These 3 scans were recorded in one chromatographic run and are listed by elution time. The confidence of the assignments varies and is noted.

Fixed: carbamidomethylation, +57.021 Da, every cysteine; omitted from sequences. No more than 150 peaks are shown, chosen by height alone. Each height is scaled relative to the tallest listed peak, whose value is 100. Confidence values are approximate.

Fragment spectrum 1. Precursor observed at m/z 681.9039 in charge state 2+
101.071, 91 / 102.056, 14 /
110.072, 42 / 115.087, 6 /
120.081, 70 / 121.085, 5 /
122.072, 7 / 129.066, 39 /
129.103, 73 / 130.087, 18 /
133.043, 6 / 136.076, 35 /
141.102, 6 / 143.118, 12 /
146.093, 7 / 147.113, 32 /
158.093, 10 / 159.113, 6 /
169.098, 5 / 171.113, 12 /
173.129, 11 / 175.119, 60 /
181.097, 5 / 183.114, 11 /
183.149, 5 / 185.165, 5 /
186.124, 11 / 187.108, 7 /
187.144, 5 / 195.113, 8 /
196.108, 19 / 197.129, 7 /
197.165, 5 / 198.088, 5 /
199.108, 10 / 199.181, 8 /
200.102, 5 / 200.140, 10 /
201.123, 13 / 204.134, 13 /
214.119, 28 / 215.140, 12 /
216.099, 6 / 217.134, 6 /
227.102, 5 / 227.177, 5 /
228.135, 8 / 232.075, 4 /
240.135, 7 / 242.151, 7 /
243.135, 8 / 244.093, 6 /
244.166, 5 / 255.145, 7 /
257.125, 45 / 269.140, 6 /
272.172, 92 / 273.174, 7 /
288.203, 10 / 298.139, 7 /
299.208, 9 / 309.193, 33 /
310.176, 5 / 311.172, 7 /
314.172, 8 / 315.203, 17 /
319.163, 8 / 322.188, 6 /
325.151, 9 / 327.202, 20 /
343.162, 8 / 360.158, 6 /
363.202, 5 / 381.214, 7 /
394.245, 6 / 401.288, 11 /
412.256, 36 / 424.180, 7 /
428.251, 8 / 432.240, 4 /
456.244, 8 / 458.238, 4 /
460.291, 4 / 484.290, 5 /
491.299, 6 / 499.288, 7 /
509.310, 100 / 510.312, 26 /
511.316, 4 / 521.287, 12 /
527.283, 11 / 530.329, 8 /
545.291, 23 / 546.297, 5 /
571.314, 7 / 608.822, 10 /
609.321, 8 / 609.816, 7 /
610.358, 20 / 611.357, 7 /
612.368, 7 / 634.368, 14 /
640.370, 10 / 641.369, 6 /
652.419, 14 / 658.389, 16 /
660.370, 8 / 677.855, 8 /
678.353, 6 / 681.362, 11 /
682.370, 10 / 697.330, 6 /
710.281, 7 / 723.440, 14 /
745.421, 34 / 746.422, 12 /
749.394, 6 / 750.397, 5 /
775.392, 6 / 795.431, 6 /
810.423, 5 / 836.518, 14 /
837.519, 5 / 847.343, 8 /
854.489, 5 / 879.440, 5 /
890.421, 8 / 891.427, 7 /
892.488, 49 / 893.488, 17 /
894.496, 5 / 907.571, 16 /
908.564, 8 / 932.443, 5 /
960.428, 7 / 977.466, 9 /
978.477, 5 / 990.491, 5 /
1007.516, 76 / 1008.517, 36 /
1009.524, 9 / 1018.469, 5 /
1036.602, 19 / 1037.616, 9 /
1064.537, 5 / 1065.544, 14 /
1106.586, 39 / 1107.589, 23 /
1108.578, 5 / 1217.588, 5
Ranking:
1. [+27.9949]-GKLEAIITPPPAK (prob. 65%)
2. GK[+27.9949]LEAIITPPPAK (prob. 25%)
3. another sequence or form (prob. 10%)
Observed mass: 1361.793 Da
Annotation (best match):
immonium E	102.056
y1-H2O	129.103
y1-NH3	130.087
y1	147.113
a2	186.124
b2-H2O	196.108
y2-H2O	200.140
y2-NH3	201.123
b2	214.119
a3	299.208
b3-H2O	309.193
b3-NH3	310.176
int LEA	314.172
y3	315.203
b3	327.202
int PPPA	363.202
y4-H2O	394.245
y4	412.256
a4	428.251
b4	456.244
a5	499.288
y5	509.310
y5 isotope	510.312
y5 2nd isotope	511.316
b5	527.283
y6	610.358
y6 isotope	611.357
a6	612.368
b6	640.370
b6 isotope	641.369
y7	723.440
y8	836.518
y8 isotope	837.519
b8	854.489
y9	907.571
y10	1036.602

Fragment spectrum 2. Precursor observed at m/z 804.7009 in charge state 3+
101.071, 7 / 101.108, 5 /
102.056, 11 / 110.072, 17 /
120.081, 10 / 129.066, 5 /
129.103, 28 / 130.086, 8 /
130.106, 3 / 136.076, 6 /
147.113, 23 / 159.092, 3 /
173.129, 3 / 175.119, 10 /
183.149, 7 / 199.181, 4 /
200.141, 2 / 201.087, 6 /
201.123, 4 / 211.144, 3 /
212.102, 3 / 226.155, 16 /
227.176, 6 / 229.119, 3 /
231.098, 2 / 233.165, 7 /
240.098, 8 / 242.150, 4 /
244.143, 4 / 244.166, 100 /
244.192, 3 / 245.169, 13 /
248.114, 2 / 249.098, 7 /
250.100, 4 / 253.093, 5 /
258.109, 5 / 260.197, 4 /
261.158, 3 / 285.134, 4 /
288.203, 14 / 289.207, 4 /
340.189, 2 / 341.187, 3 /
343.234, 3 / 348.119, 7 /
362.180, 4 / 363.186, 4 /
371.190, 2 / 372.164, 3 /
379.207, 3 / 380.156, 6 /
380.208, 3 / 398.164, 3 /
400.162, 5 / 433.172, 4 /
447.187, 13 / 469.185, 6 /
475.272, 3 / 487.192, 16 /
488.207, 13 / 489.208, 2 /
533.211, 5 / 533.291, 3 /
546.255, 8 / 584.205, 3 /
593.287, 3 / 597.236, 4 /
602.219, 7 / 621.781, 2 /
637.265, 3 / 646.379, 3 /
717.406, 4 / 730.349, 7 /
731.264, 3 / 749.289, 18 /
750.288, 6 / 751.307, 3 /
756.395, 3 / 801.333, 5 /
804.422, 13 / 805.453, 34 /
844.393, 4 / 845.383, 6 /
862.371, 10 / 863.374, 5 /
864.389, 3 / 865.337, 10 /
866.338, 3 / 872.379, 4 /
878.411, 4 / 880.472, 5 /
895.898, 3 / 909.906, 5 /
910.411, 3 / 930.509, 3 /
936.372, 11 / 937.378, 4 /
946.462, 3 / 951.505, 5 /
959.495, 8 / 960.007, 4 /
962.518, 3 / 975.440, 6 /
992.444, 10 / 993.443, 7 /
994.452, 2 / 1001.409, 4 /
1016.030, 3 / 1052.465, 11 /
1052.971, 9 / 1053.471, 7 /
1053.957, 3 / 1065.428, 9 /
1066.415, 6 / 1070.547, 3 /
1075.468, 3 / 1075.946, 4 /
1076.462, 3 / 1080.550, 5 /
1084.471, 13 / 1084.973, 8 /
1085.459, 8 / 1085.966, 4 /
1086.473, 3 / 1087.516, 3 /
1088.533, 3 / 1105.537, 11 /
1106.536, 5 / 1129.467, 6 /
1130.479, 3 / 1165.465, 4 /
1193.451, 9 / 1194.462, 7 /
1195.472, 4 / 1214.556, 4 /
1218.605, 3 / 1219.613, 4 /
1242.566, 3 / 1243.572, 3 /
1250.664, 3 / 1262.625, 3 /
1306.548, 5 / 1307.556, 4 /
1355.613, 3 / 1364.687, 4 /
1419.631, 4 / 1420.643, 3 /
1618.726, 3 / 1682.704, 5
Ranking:
1. SREDM[+15.9949]TEAEQIIFDHFSDPK with an M+1 precursor (prob. 99%)
Monoisotopic mass: 2410.0747 Da
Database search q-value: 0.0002
Observed mass: 2411.081 Da (M+1 peak)
Stretches of unproven order: S1-R2, E3-D4, M5-E7, F16-D18
Annotation:
immonium Q	101.071
immonium K	101.108
immonium E	102.056
immonium H	110.072
immonium F	120.081
y1-H2O	129.103
y1-NH3	130.086
y1-H2O isotope	130.106
y1	147.113
int II-CO	199.181
int EA	201.087
y2-H2O	226.155
int II	227.176
int TE	231.098
int IF-CO	233.165
int EQ-H2O	240.098
int QI	242.150
b2	244.143
y2	244.166
y2 isotope	245.169
int DH	253.093
int EQ	258.109
int IF	261.158
int HF	285.134
y3-H2O	341.187
int EQI	371.190
int HFS	372.164
int FDH	400.162
b7(2+)	433.172
int FSDP	447.187
int DHFS	487.192
b4	488.207
b4 isotope	489.208
b9(2+)	533.211
y5	593.287
b10(2+)	597.236
y6	730.349
b7-CH4SO	801.333
y7	845.383
b7	865.337
b7 isotope	866.338
b8-CH4SO	872.379
b15(2+)	909.906
b15(2+) isotope	910.411
b8	936.372
b8 isotope	937.378
y8	992.444
y8 isotope	993.443
y8 2nd isotope	994.452
b9	1065.428
b18-H2O(2+)	1075.468
b18-NH3(2+)	1075.946
b18(2+)	1084.471
b18(2+) isotope	1084.973
y9-H2O	1087.516
y9	1105.537
y9 isotope	1106.536
b10	1193.451
b10 isotope	1194.462
b10 2nd isotope	1195.472
y10	1218.605
y10 isotope	1219.613
b11-CH4SO	1242.566
b11-CH4SO isotope	1243.572
b11	1306.548
b11 isotope	1307.556
b12	1419.631
b12 isotope	1420.643

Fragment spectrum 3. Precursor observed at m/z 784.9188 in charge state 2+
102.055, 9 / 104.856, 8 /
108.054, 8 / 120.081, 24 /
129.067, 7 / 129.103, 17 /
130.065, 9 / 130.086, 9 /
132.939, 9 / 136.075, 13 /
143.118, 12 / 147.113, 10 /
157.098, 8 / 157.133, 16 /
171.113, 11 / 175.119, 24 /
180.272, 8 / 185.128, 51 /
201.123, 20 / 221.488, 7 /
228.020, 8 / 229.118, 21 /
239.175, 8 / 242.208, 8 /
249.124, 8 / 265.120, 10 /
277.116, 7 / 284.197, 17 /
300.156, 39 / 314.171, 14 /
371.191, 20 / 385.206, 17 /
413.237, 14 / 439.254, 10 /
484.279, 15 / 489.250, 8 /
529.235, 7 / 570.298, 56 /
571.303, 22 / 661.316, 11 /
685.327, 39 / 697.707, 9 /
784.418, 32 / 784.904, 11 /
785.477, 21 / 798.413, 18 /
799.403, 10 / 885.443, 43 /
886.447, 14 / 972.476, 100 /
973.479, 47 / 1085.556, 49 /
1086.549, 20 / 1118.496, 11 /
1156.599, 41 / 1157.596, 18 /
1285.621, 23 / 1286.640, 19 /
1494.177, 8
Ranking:
1. LAVEALSSLDGD[-18.0106]LAGR (prob. 80%)
2. another sequence or form (prob. 20%)
Observed mass: 1567.823 Da
Annotation:
immonium E	102.055
int AG	129.067
int AV-CO	143.118
a2	157.133
int AV	171.113
y1	175.119
b2	185.128
int LS	201.123
int VE	229.118
b3	284.197
int AVE	300.156
int EAL	314.171
int AVEA	371.191
b4	413.237
b5	484.279
y6	570.298
y6 isotope	571.303
y7	685.327
y8	798.413
y9	885.443
y9 isotope	886.447
y10	972.476
y10 isotope	973.479
y11	1085.556
y12	1156.599
y12 isotope	1157.596
y13	1285.621

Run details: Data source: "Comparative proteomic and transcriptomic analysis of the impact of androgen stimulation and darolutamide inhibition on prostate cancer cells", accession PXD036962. Biological source: Homo sapiens. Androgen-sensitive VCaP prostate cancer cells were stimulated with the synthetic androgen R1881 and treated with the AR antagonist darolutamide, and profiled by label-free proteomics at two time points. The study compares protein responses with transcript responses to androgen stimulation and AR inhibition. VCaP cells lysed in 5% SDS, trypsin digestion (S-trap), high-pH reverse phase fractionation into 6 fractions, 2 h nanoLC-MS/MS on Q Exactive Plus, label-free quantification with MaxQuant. Experimental condition: strain: VCaP; material: prostate cancer cell line. Enzyme: trypsin. Run on Q Exactive Plus, fragmented with HCD.